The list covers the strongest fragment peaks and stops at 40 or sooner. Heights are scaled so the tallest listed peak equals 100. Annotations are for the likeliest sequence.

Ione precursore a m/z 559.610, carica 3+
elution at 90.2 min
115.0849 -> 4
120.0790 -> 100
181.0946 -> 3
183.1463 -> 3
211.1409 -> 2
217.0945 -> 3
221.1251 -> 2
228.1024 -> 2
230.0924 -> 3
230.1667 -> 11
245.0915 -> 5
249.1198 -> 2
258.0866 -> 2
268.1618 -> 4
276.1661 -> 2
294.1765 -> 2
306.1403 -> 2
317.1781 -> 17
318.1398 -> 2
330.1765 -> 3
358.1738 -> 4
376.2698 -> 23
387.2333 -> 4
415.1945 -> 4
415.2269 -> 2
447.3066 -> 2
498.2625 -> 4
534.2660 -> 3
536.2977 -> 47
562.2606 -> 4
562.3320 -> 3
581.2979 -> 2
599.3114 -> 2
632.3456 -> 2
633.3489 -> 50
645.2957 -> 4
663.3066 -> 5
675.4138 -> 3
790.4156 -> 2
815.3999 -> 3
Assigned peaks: 376.27: y1 +K[+229.1629], 536.30: y2 +C[+57.0215], 633.35: y3 +P, 317.18: y3++, 245.09: b2 +M[+15.9949]P, 358.17: b3 +L, 415.19: b4 +G, 562.26: b5 +F, 663.31: b6 +T, 181.09: b2-CH4SO, 294.18: b3-CH4SO, 498.26: b5-CH4SO, 599.31: b6-CH4SO, 645.30: b6-H2O, 217.09: a2, 330.18: a3, 534.27: a5, 183.15: internal PL-CO, 211.14: internal PL, 221.13: internal FT-CO, 230.09: internal PC[+57.0215]-CO, 249.12: internal FT, 258.09: internal PC[+57.0215], 268.16: internal PLG, 306.14: internal GFT, 415.23: internal PLGF, 120.08: immonium F, 230.17: whole tag
Assignment: M[+15.9949]PLGFTFSFPC[+57.0215]K[+229.1629]
Match confidence: strong, 95%
Chemical formula: C76[13C]4H118N15[15N]O19S2
Monoisotopic mass: 1675.8305 Da
Backbone bonds with an ion: 8 of 11
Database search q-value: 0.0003
Protein: Hexokinase-1 (Hk1, P17710)
Residues: 652-663
Precursor neutral mass: 1675.808 Da

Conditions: Material from Mus musculus was analysed. Experimental condition: run type: fraction series; material: striatum; mixed conditions: vehicle + L-dopa and sitagliptin + L-dopa; fraction: fraction 01. Proteins were digested with trypsin. Tandem mass spectra were obtained on Orbitrap Exploris 240 by means of HCD fragmentation.